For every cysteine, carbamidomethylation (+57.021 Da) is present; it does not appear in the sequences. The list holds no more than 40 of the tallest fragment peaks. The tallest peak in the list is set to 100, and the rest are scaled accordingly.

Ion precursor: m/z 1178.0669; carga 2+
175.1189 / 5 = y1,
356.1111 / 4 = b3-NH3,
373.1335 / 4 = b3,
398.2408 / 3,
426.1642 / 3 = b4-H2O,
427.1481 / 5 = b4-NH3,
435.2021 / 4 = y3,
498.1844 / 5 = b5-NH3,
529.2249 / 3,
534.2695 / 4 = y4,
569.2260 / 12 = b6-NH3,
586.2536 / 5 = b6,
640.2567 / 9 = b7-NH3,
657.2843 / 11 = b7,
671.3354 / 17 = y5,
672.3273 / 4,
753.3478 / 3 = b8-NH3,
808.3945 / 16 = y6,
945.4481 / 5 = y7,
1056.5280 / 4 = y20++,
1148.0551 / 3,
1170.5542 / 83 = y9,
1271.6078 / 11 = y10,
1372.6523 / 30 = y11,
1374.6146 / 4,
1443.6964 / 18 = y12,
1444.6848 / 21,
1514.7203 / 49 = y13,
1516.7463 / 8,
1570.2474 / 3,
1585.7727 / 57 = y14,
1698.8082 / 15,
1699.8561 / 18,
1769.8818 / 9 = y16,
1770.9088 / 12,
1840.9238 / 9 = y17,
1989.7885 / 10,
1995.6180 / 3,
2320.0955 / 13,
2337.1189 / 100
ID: QDEAAAALAAATTPQHHHVMER [99%]
Elemental formula: C98H155N33O33S; Monoisotopic mass: 2354.1186 Da; Share of listed intensity explained: 63%; Source protein: Moesin/ezrin/radixin homolog 1 (LOC113501302, A0A7E5WBV4); Observed mass: 2354.119 Da

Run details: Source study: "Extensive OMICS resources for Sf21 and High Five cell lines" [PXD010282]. Species in the dataset: Spodoptera frugiperda and Trichoplusia ni. Conditions of this sample: strain: High Five; material: cells; extract: tryptic peptides, high pH reversed-phase prefractionated; method: MaxQuant Andromeda peak list, HCD FTMS. Cleavage enzyme: trypsin. Charge deconvolution was applied to those fragments whose charge was readable.